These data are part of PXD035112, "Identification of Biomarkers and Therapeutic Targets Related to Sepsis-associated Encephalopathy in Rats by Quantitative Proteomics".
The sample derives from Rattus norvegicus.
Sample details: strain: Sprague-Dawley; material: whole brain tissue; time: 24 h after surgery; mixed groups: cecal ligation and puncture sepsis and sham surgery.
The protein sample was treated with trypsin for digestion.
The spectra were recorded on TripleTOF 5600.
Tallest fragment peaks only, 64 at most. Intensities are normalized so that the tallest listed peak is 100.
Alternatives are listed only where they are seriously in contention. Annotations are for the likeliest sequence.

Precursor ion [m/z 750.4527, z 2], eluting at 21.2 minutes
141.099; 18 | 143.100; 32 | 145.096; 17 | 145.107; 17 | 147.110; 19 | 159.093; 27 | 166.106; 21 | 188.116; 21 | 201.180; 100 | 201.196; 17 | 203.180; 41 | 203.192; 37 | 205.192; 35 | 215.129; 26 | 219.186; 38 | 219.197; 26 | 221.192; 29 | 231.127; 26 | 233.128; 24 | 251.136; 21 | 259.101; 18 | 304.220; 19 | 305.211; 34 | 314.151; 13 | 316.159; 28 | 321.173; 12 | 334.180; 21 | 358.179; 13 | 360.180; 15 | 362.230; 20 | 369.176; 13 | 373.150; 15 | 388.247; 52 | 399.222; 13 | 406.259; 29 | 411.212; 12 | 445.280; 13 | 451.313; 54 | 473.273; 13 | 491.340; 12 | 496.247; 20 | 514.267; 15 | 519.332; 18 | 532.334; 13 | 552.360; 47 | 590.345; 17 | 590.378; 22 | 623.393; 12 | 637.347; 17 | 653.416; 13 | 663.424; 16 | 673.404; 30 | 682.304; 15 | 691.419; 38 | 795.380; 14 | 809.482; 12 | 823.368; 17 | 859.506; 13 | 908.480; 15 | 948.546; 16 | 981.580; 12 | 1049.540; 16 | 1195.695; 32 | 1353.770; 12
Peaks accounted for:
- 451.313: y1
- 552.360: y2
- 623.393: y3
- 809.482: y4
- 981.580: y6
- 406.259: b1
- 519.332: b2
- 590.378: b3
- 691.419: b4
- 948.546: b6
- 673.404: b4-H2O
- 859.506: b5-H2O
- 491.340: a2
- 159.093: immonium W
- 305.211: whole tag
Assignment: (itraq8)-TLATWATK(itraq8)
Probability: 0.99
Error: -4.0 ppm
Cleavages seen: 7 of 7
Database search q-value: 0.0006
From protein: Importin subunit beta-1 (Kpnb1, P52296)
Protein's organism: Rattus norvegicus
Measured neutral mass: 1498.891 Da
Order not shown by the fragments: none